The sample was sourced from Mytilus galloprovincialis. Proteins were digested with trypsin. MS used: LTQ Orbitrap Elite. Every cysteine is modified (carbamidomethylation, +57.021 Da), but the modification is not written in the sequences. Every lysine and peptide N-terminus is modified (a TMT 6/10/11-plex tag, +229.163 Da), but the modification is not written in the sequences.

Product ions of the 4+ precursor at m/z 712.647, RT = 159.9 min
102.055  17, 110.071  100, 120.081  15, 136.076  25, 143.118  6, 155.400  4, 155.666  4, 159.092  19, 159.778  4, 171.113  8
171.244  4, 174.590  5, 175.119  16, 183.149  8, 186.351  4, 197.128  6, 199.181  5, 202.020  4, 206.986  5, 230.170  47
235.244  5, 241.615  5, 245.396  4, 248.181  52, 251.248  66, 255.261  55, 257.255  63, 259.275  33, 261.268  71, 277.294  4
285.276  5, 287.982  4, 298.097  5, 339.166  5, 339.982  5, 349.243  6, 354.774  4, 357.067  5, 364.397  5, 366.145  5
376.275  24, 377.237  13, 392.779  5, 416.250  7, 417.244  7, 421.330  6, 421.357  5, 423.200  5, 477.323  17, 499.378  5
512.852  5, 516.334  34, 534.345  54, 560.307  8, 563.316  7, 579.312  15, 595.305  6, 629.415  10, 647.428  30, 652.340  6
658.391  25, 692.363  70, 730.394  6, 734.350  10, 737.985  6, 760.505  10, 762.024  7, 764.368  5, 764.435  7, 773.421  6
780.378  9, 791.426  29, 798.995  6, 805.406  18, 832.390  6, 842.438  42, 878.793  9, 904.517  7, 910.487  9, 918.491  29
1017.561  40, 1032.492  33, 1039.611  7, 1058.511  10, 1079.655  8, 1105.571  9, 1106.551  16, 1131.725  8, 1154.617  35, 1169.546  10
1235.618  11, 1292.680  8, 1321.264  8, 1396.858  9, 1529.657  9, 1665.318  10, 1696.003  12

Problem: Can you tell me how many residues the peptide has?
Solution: Length: 20 residues.

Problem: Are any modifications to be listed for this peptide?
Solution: No.

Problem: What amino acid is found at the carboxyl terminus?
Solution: Lysine, written K.

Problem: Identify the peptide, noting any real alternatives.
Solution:
1. WYPEIVHHCPDTPIILIGTK (confidence 0.99)

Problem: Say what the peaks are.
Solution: 102.06 [E immonium], 110.07 [H immonium], 136.08 [Y immonium], 159.09 [W immonium], 230.17 [intact tag], 376.28 [y1], 416.25 [b1], 477.32 [y2], 516.33 [y3-18], 534.35 [y3], 579.31 [b2], 629.42 [y4-18], 647.43 [y4], 760.51 [y5], 805.41 [b4], 832.39 [b11(2+)], 918.49 [b5], 1017.56 [b6], 1154.62 [b7], 1396.86 [y11]

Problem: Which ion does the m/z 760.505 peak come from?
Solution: m/z: 760.505 | Ion: y5 | Description: the last 5 residues (LIGTK), charge 1+